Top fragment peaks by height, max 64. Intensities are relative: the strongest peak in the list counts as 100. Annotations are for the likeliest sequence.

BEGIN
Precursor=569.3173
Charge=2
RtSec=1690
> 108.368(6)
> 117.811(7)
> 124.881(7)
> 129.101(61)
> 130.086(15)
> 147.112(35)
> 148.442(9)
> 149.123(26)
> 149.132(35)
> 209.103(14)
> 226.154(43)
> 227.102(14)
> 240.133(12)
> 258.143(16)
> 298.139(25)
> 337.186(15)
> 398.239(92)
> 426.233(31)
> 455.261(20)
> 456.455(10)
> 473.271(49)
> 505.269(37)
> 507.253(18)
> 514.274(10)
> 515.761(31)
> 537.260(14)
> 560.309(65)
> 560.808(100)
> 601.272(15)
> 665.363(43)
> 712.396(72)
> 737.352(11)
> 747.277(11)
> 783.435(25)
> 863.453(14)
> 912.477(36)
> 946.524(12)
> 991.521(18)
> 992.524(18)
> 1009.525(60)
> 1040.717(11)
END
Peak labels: 147.112 -> y1 +K | 473.271 -> y4 +PTQ | 712.396 -> y7 +PAA | 783.435 -> y8 +A | 912.477 -> y9 +E | 1009.525 -> y10 +P | 505.269 -> y10²⁺ | 226.154 -> b2 +KP | 426.233 -> b4 +EA | 665.363 -> b7 +PAA | 863.453 -> b9 +PT | 991.521 -> b10 +Q | 129.101 -> y1-H2O | 130.086 -> y1-NH3 | 258.143 -> y2-NH3 | 455.261 -> y4-H2O | 337.186 -> b3-H2O | 398.239 -> a4 | 560.309 -> p-H2O²⁺ | 560.808 -> p-NH3²⁺ | 227.102 -> internal PE | 240.133 -> internal APA | 298.139 -> internal PEA | 992.524 -> b10 13C
Rank 1: KPEAPAAPTQK
Confidence: confident
Could also be: none
Mods: none; Formula: C50H84N14O16; Mass error: +0.9 ppm; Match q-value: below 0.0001; From protein: Large-conductance mechanosensitive channel (mscL, C0CXQ8); Residues: 123-133; Taxon: [Clostridium] asparagiforme; Observed mass: 1136.620 Da

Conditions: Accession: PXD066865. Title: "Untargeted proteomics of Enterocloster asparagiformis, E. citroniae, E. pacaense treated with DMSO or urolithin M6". The sample: material: cell lysate; treatment: vehicle (DMSO); time: 4 h. Proteolysis: trypsin. Note that the instrument was Orbitrap Fusion.